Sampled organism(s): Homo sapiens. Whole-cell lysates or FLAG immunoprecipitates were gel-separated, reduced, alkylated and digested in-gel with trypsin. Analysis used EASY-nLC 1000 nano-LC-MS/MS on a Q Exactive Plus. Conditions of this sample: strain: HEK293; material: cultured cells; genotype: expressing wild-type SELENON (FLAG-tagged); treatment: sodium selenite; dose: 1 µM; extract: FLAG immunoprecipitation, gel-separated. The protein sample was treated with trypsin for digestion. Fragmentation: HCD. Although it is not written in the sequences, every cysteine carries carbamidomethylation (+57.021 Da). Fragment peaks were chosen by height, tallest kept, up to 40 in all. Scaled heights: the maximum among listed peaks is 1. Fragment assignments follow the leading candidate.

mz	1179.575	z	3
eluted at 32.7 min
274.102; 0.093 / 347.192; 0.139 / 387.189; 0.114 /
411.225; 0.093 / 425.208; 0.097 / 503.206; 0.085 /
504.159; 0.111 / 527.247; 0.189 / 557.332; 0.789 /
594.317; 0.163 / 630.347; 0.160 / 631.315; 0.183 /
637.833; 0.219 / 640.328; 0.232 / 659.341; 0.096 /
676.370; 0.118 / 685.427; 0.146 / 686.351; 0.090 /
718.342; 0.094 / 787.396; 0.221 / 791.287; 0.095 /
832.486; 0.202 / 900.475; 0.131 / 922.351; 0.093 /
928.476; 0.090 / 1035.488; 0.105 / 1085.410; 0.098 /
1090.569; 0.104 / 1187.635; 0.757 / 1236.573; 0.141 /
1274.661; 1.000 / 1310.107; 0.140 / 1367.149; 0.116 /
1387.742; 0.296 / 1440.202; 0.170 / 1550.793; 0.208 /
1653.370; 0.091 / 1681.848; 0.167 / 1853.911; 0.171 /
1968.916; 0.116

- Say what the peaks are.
  * 274.10 = int(GTD)
* 347.19 = y3
* 387.19 = int(LGTD)
* 411.23 = int(PIAE)
* 527.25 = b6-H2O
* 557.33 = y5
* 594.32 = y10^2
* 637.83 = y11^2
* 640.33 = b7-H2O
* 685.43 = y6
* 787.40 = b8-H2O
* 832.49 = y7
* 900.48 = b9-H2O
* 1035.49 = y18^2
* 1090.57 = y9
* 1187.64 = y10
* 1236.57 = y22^2
* 1274.66 = y11
* 1310.11 = y23^2
* 1387.74 = y12
* 1440.20 = y25^2
* 1550.79 = y13
* 1681.85 = y14
* 1853.91 = y16
* 1968.92 = y17

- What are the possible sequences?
  TLGTDGLFLFSSLDTDGDMYISPEEFKPIAEK
P(correct): 99%

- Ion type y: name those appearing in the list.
  y3, y5, y6, y7, y9, y10, y11, y12, y13, y14, y16, y17, y18, y22, y23 and y25.

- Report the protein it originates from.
  Selenoprotein N (SELENON, Q9NZV5), residues 67 to 98.